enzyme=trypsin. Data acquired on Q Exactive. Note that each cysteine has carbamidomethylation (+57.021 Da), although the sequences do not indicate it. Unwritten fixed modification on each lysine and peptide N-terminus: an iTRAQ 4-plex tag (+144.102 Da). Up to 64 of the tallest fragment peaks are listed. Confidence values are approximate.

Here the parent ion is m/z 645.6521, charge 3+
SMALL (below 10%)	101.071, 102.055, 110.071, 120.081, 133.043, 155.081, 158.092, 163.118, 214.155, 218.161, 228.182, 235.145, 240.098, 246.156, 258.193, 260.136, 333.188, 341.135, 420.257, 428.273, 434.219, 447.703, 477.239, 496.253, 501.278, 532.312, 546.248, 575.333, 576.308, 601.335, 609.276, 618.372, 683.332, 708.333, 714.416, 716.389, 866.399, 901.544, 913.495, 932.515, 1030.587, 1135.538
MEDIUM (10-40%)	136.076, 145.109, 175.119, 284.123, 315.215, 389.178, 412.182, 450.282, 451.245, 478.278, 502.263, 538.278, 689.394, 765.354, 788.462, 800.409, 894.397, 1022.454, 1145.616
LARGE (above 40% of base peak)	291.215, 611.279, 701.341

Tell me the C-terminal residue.
The residue is lysine (K).

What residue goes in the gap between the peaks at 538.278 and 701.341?
The residue matching the gap of 163.063 is tyrosine (Y), residue mass 163.063.

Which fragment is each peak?
ion	m/z
b4	611.28
y1	291.22
y4	701.34
y3	538.28
y5	800.41
b6	765.35
b8	1022.45
y2	451.25
intact tag	145.11
immonium Y	136.08
b7	894.40
int(PGEQ)	412.18
int(PGE)	284.12
b1	246.16
immonium E	102.06
y6	913.50
immonium Q	101.07
b3	496.25
y4-H2O	683.33
b2	333.19
b5	708.33
y2-NH3	434.22
int(PG)	155.08
a1	218.16
a7	866.40
immonium C(cam)	133.04
b9	1135.54

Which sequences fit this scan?
TSYDPGEQIVYSCK
Conf.: 99%

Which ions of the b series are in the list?
b1, b2, b3, b4, b5, b6, b7, b8 and b9.

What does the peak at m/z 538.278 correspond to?
At m/z 538.278 the ion is y3, which denotes the last 3 residues (SCK), charge 1+.

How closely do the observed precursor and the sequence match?
The m/z should be 645.6518 in theory, so the error is +0.5 ppm.